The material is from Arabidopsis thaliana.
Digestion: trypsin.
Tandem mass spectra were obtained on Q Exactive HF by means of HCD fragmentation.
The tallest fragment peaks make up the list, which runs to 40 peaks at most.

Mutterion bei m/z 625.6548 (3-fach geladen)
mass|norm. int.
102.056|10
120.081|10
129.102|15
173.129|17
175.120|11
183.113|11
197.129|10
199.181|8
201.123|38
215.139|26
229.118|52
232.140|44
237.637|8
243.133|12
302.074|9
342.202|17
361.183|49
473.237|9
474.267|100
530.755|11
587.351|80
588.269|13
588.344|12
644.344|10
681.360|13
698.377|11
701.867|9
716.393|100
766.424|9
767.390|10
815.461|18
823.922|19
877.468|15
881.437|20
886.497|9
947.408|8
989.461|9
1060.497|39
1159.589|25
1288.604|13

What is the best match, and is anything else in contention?
IDLMDKGTDAVEILEGR (0.99)

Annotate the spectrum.
ion	m/z
Imm-E	102.056
y1	175.120
a2	201.123
int EI-CO	215.139
b2	229.118
y2	232.140
y4^2	237.637
int EI	243.133
b3	342.202
y3	361.183
y4	474.267
b10^2	530.755
y5	587.351
b5	588.269
y12^2	644.344
y6-H2O	698.377
y13^2	701.867
y6	716.393
y14^2	767.390
y7	815.461
y15^2	823.922
y16^2	881.437
y8	886.497
b9	989.461
b10	1060.497
b12	1288.604

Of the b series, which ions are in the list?
b2, b3, b5, b9, b10 and b12.

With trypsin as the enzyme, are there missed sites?
Yes: after K6 (1 in all).

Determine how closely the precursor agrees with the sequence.
The mass error is -1.6 ppm, as the calculated m/z is 625.6558.